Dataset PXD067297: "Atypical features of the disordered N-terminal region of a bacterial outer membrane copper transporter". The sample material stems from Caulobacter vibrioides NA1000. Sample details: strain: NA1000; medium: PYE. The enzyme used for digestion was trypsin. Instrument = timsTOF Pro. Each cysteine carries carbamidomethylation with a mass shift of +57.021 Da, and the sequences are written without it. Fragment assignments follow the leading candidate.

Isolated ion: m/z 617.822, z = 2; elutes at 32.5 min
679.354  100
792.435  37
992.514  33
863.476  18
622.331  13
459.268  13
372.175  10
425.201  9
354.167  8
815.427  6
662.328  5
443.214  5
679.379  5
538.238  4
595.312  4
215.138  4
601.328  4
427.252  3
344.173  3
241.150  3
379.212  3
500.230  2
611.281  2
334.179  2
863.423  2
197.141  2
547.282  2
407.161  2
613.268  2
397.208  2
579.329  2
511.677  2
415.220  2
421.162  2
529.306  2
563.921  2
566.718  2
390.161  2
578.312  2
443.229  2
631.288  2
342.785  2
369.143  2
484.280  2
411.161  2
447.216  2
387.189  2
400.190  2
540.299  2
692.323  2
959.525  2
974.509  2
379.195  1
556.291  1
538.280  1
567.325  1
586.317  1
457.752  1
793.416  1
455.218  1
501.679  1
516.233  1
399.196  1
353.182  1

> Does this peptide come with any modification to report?
The answer is no.

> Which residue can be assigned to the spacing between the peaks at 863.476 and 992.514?
That is a gap of 129.038, so it matches glutamate (E) (residue mass 129.043).

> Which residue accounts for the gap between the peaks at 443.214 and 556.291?
The gap comes to 113.077. The residue that fits is leucine or isoleucine (L/I), residue mass 113.084.

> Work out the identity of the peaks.
459.268 y4, 622.331 y5 +Y, 679.354 y6 +G, 792.435 y7 +L, 863.476 y8 +A, 992.514 y9 +E, 372.175 b3 +ELE, 443.214 b4 +A, 556.291 b5 +L, 662.328 y6-NH3, 974.509 y9-H2O, 354.167 b3-H2O, 425.201 b4-H2O, 538.280 b5-H2O, 595.312 b6-H2O, 215.138 a2, 415.220 a4, 334.179 int. LGY, 427.252 int. LEAL

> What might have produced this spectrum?
ELEALGYNVAR
Est. probability: 99%